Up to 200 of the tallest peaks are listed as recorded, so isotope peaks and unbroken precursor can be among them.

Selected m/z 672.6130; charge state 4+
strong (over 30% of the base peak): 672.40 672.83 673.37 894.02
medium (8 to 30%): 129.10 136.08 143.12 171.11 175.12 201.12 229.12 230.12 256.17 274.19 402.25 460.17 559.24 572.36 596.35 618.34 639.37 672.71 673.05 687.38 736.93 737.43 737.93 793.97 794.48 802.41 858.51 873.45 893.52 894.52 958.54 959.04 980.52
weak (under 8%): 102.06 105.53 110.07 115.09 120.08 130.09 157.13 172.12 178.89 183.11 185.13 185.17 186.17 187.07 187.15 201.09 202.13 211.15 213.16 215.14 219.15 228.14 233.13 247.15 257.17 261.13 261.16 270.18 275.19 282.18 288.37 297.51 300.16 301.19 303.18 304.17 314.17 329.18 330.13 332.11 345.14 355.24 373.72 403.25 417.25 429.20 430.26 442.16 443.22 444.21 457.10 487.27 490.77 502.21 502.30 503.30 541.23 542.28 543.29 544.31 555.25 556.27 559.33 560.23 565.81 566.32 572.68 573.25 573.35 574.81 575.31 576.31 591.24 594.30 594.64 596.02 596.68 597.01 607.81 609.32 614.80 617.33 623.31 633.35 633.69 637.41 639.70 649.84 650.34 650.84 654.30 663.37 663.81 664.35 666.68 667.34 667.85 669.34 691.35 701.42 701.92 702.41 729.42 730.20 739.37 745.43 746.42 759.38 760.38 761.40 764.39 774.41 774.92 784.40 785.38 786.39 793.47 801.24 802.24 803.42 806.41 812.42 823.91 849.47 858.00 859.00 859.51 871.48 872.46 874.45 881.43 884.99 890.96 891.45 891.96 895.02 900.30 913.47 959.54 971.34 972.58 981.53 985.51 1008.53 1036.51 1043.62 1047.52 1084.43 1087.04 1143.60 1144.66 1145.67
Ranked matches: {"AAIVFGLPAKKDPAGSGAYADDGIVQR": "99%"}
Modifications: none
Elemental formula: C120H191N33O37
Intensity explained: 14%
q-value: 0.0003
Ion assignments:
115.09: a2
120.08: F immonium
136.08: Y immonium
175.12: y1
256.17: b3
257.17: b3 iso1
270.18: int. GIV
282.18: int. LPA
303.18: y2
304.17: int. VFG
355.24: b4
402.25: y3
403.25: y3 iso1
417.25: int. IVFG
502.30: b5
503.30: b5 iso1
559.33: b6
572.36: y5
687.38: y6
784.40: y7-H2O
785.38: y7-NH3
786.39: y7-NH3 iso1
802.41: y7
803.42: y7 iso1
873.45: y8
1008.53: y20 2+
1036.51: y9
1087.04: b23 2+
1143.60: b24 2+
Another precursor seems to contribute: VEAELAEKTAILKDVEVR/3 at m/z 671.72, with b2 229.12, y2 274.19, b3 300.16, b4 429.20, y5 617.33, y6 745.43, y7 858.51

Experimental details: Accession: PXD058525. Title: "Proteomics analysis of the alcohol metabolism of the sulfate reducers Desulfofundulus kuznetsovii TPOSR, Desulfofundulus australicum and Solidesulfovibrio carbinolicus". Recorded for this sample: material: cells; genotype: wild type; treatment: electron donor: methanol; dose: 20 mM; medium: sulfate basal medium with cobalt and vitamin B12; time: mid-exponential phase. Protease: trypsin. Tandem mass spectra were obtained on Orbitrap Exploris 480 by means of HCD fragmentation.